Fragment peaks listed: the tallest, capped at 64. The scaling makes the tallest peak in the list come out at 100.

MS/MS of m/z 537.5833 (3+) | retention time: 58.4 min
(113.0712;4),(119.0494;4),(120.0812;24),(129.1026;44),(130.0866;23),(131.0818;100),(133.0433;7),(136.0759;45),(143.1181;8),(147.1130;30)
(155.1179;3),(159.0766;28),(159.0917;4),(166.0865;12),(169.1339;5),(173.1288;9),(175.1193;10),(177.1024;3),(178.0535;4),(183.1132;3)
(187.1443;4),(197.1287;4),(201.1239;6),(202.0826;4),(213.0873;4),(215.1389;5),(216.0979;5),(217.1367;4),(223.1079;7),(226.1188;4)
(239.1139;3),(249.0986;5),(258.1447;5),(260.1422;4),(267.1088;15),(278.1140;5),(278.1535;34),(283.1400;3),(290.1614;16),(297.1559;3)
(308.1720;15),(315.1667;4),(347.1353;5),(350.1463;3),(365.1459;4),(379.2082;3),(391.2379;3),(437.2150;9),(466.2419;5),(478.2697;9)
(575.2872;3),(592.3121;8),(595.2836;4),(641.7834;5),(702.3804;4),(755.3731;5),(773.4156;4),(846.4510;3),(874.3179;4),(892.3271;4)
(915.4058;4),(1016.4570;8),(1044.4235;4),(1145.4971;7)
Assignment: SAGIHETC(cam)YNSIMK, probability 0.99
Share of listed intensity explained: 74%
Bonds covered: 12 of 13
Neutral mass: 1609.728 Da
Termini: one end was not made by the enzyme
Order taken from the database: S1-A2
Marked peaks:
a2+: 131.0818
imm Y: 136.0759
y1-H2O+: 129.1026
y2+: 278.1535
y1+: 147.1130
b2+: 159.0766
y1-NH3+: 130.0866
int(HE): 267.1088
int(GIH): 308.1720
int(SI-CO): 173.1288
int(GIHE): 437.2150
y4+: 478.2697
y8+: 1016.4570
y5+: 592.3121
imm C(cam): 133.0433
y9+: 1145.4971
int(SI): 201.1239
y10++: 641.7834
b5+: 466.2419
b3+: 216.0979
y6+: 755.3731
int(HE-H2O): 249.0986
int(YN): 278.1140
int(YNS-H2O): 347.1353
int(NS): 202.0826
int(NSI): 315.1667
b6+: 595.2836
y2-H2O+: 260.1422
y7+: 915.4058
int(YNS): 365.1459
int(HE-CO): 239.1139
int(AGIH): 379.2082
y3+: 391.2379
int(SI-H2O): 183.1132
y5-NH3+: 575.2872
int(NSI-H2O): 297.1559

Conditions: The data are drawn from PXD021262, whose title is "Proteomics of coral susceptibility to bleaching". Coral tissue and skeleton crushed, sonicated in 6 M urea, reduced (TCEP), alkylated (IAA), trypsin digested, C18 desalted with PRTC standard; 90 min 5–35% acetonitrile gradient on 40 cm C18 column, Q Exactive HF, DDA. Sample details: organism: Montipora capitata; material: coral tissue and skeletal matrix. The digesting enzyme was trypsin. The method of fragmentation was HCD.